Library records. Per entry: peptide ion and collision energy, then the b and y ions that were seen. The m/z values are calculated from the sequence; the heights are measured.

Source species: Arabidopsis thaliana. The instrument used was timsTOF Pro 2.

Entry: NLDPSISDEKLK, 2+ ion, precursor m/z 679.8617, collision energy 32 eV
-----
add_peak(343.161, 100) b(3)
add_peak(388.292, 93) y(3)
add_peak(1016.562, 92) y(9)
add_peak(1099.527, 81) b(10)
add_peak(517.334, 79) y(4)
add_peak(1131.589, 63) y(10)
add_peak(719.393, 56) y(6)
add_peak(632.361, 53) y(5)
add_peak(832.477, 47) y(7)
add_peak(640.330, 34) b(6)
-----

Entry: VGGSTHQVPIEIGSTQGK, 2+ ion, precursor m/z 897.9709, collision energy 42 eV
-----
add_peak(520.273, 100) y(5)
add_peak(819.421, 75) y(8)
add_peak(766.384, 73) b(8)
add_peak(577.294, 67) y(6)
add_peak(976.521, 65) b(10)
add_peak(539.257, 40) b(6)
add_peak(667.316, 32) b(7)
add_peak(1029.557, 29) y(10)
-----

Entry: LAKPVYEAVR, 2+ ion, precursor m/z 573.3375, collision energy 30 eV
-----
add_peak(833.452, 100) y(7)
add_peak(410.276, 50) b(4)
add_peak(961.547, 43) y(8)
add_peak(1032.584, 43) y(9)
add_peak(637.330, 40) y(5)
add_peak(736.399, 19) y(6)
-----

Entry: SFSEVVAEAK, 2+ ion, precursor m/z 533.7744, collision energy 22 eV
-----
add_peak(418.230, 100) y(4)
add_peak(517.298, 81) y(5)
add_peak(745.409, 71) y(7)
add_peak(720.356, 60) b(7)
add_peak(832.441, 60) y(8)
add_peak(616.366, 55) y(6)
add_peak(849.399, 53) b(8)
add_peak(322.140, 49) b(3)
-----

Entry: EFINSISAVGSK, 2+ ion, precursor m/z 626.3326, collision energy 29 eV
-----
add_peak(862.463, 100) y(9)
add_peak(591.277, 93) b(5)
add_peak(390.235, 88) y(4)
add_peak(461.272, 85) y(5)
add_peak(862.430, 74) b(8)
add_peak(548.304, 68) y(6)
add_peak(748.420, 58) y(8)
add_peak(661.388, 56) y(7)
add_peak(504.245, 47) b(4)
-----

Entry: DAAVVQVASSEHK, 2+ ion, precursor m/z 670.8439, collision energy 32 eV
-----
add_peak(658.315, 100) y(6)
add_peak(456.245, 86) b(5)
add_peak(258.108, 84) b(3)
add_peak(885.442, 77) y(8)
add_peak(1083.579, 72) y(10)
add_peak(357.177, 64) b(4)
add_peak(757.384, 54) y(7)
add_peak(584.304, 52) b(6)
add_peak(683.372, 49) b(7)
add_peak(754.409, 42) b(8)
add_peak(587.278, 39) y(5)
add_peak(500.246, 26) y(4)
add_peak(984.511, 23) y(9)
-----

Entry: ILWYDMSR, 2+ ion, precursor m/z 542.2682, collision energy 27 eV
-----
add_peak(508.218, 100) y(4)
add_peak(671.282, 79) y(5)
add_peak(691.345, 38) b(5)
add_peak(857.361, 34) y(6)
add_peak(970.445, 22) y(7)
-----

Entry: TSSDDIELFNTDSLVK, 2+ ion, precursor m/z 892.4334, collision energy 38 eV
-----
add_peak(923.483, 100) y(8)
add_peak(619.257, 71) b(6)
add_peak(391.146, 70) b(4)
add_peak(776.415, 66) y(7)
add_peak(1278.694, 57) y(11)
add_peak(1165.610, 56) y(10)
add_peak(561.324, 48) y(5)
add_peak(662.372, 40) y(6)
add_peak(1008.452, 40) b(9)
add_peak(506.173, 37) b(5)
add_peak(1036.567, 33) y(9)
add_peak(1682.812, 31) y(15)
add_peak(748.300, 19) b(7)
add_peak(861.384, 14) b(8)
-----

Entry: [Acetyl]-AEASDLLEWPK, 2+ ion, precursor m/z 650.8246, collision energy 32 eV
-----
add_peak(987.515, 100) y(8)
add_peak(314.135, 98) b(3)
add_peak(1058.552, 85) y(9)
add_peak(900.483, 82) y(7)
add_peak(785.456, 80) y(6)
add_peak(401.167, 76) b(4)
add_peak(672.372, 74) y(5)
add_peak(871.404, 55) b(8)
-----

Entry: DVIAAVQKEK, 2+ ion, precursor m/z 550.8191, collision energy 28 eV
-----
add_peak(773.452, 100) y(7)
add_peak(399.224, 58) b(4)
add_peak(702.414, 49) y(6)
add_peak(886.536, 47) y(8)
add_peak(532.309, 46) y(4)
add_peak(470.261, 41) b(5)
add_peak(631.377, 10) y(5)
-----

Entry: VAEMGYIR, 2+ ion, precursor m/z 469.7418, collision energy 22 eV
-----
add_peak(839.408, 100) y(7)
add_peak(768.371, 100) y(6)
add_peak(508.288, 67) y(4)
add_peak(639.328, 53) y(5)
add_peak(451.266, 13) y(3)
add_peak(288.203, 10) y(2)
add_peak(300.155, 5) b(3)
add_peak(431.196, 3) b(4)
add_peak(488.217, 3) b(5)
add_peak(651.281, 3) b(6)
add_peak(764.365, 2) b(7)
-----

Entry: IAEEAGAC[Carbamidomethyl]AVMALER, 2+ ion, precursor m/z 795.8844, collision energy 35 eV
-----
add_peak(314.171, 100) b(3)
add_peak(443.214, 77) b(4)
add_peak(514.251, 75) b(5)
add_peak(1103.486, 75) b(11)
add_peak(488.283, 69) y(4)
add_peak(642.309, 68) b(7)
add_peak(417.246, 60) y(3)
add_peak(718.392, 60) y(6)
add_peak(1148.555, 56) y(11)
add_peak(619.323, 52) y(5)
add_peak(972.445, 52) b(10)
add_peak(949.459, 45) y(8)
add_peak(1020.497, 44) y(9)
add_peak(789.429, 27) y(7)
add_peak(1277.598, 26) y(12)
add_peak(1077.518, 25) y(10)
-----